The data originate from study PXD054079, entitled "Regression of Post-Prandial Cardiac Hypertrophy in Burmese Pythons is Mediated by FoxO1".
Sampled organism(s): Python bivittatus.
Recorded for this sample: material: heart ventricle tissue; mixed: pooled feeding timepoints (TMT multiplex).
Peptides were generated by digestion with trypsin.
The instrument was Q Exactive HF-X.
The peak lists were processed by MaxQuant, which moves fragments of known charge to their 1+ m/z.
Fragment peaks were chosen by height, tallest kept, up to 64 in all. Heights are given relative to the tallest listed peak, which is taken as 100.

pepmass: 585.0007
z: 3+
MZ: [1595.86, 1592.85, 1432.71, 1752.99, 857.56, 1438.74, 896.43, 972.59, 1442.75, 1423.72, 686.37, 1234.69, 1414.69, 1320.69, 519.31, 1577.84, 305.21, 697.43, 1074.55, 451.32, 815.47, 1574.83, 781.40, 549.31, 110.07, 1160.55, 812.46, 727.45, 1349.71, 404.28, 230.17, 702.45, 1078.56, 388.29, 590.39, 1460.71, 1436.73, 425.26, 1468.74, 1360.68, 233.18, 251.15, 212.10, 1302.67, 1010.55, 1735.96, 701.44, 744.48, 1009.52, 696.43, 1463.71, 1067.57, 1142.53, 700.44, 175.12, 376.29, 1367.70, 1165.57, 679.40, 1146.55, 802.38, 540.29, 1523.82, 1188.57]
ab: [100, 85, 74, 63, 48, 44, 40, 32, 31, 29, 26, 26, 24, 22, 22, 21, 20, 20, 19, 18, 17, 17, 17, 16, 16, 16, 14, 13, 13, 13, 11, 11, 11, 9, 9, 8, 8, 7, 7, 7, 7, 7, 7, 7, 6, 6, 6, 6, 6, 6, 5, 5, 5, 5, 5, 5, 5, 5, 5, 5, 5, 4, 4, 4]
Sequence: (+304.21)-VDFDDIHRK(+304.21), 0.99
Modifications: a TMTpro tag on the N-terminus and a TMTpro tag on K9
Formula: C66[13C]14H127N17[15N]4O22
Monoisotopic mass: 1751.9816 Da
Precursor mass error: -0.7 ppm
Bonds covered: 6 of 8
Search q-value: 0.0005
Residues whose order the peaks leave open: F3-D4, H7-R8
Annotation: 451.32 = y1; 744.48 = y3; 857.56 = y4; 972.59 = y5; 1234.69 = y7; 1349.71 = y8; 404.28 = b1; 519.31 = b2; 781.40 = b4; 896.43 = b5; 1009.52 = b6; 1302.67 = b8; 590.39 = y2-17; 727.45 = y3-17; 376.29 = a1; 1752.99 = p; 110.07 = Imm-H; 305.21 = intact tag